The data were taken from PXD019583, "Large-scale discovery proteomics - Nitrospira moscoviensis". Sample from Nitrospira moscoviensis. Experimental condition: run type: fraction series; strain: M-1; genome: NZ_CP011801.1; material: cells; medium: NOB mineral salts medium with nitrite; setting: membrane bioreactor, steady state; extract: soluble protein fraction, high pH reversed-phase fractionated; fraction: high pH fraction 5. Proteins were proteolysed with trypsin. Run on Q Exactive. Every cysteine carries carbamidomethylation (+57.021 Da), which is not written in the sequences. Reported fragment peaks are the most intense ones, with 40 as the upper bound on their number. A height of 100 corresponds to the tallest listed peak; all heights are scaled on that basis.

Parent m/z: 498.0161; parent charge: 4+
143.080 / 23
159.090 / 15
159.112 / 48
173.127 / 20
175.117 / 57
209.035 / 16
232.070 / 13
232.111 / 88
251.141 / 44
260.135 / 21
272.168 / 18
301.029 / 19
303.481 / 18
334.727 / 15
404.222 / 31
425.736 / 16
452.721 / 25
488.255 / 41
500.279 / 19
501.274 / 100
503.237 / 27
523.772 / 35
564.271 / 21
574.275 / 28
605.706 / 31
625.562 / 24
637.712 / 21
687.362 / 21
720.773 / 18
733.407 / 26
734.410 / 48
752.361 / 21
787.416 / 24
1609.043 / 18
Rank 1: SVTVVHHGSAALSLEPGTAR
How sure: probable
Modifications: none; Calculated monoisotopic mass: 1988.0439 Da; Precursor mass error: -4.3 ppm; Matched intensity: 35%; Cleavages seen: 5 of 19; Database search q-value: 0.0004; Source protein: Putative Pytoene desaturase (NITMOv2_1425, A0A0K2GB88); Measured neutral mass: 1988.035 Da
Fragment assignments:
  501.27 y5
  175.12 y1
  159.11 a2
  251.14 y5^2
  488.26 b10^2
  523.77 b11^2
  404.22 y4